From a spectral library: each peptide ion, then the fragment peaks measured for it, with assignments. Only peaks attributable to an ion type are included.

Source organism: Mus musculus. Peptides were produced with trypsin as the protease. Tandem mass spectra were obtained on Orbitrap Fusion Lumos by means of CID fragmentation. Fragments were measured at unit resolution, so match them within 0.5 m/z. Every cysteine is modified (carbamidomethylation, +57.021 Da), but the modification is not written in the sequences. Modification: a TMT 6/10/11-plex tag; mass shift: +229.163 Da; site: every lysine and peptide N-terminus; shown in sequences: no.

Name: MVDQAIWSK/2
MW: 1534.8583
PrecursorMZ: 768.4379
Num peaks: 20
333.2 8 a1
361.3 21 b1
376.2 16 y1
460.3 13 b2
463.3 29 y2
575.3 100 b3
649.3 52 y3
703.3 25 b4
759.6 52 prec-H2O(2+)
762.4 12 y4
774.5 19 b5
833.5 22 y5
887.5 44 b6
943.6 9 y6-H2O
944.5 18 y6-NH3
961.6 59 y6
1073.5 13 b7
1076.4 22 y7
1160.8 7 b8
1175.6 21 y8
How sure: secure

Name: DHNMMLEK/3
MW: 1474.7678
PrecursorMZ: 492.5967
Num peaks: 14
298.8 49 b3(2+)
364.2 100 b4(2+)
375.4 7 y4(2+)
376.4 33 y1
429.8 95 b5(2+)
464.3 15 b2-H2O
482.3 11 b2
486.5 35 b6(2+)
505.3 58 y2
506.3 6 y2 iso1
550.9 29 b7(2+)
618.5 77 y3
727.3 7 b4
749.6 32 y4
How sure: secure

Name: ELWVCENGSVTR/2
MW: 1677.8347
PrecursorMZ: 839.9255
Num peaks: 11
331.2 36 a1
359.2 100 b1
472.4 98 b2
630.3 40 a3
633.3 69 y6
658.2 80 b3
757.4 83 b4
922.3 82 y8
1021.4 54 y9
1046.3 40 b6
1304.6 48 b9
How sure: secure

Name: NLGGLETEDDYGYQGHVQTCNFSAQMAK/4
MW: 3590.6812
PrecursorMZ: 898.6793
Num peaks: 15
376.3 40 y1
447.3 100 y2
448.3 11 y2 iso1
578.3 63 y3
706.4 39 y4
883.9 12 b14-H2O(2+)
904.5 10 y14(2+)
990.1 14 b16(2+)
1039.5 15 b17(2+)
1043.7 18 b8
1103.5 57 b18(2+)
1154.0 33 b19(2+)
1234.4 47 b20(2+)
1364.9 59 b22(2+)
1444.1 44 b24(2+)
How sure: secure

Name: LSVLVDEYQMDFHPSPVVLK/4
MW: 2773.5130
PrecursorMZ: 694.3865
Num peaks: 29
376.2 61 y1
377.3 11 y1 iso1
485.0 10 y7(2+)
489.3 72 y2
490.4 13 y2 iso1
493.5 20 b7(2+)
543.1 9 y12(3+)
553.6 11 y8(2+)
588.4 30 y3
589.5 9 y3 iso1
597.5 19 y13(3+)
638.9 8 b9(2+)
642.4 23 b4
678.8 18 y15(3+)
684.7 59 y10(2+)
704.5 22 b10(2+)
741.4 30 b5
742.5 13 b5 iso1
750.1 83 y11(2+)
814.2 66 y12(2+)
835.7 12 b12(2+)
856.6 12 b6
895.5 39 y13(2+)
904.1 35 b13(2+)
985.4 33 b7
996.4 28 b15(2+)
1017.7 17 y15(2+)
1094.5 100 b17(2+)
1144.0 62 b18(2+)
How sure: secure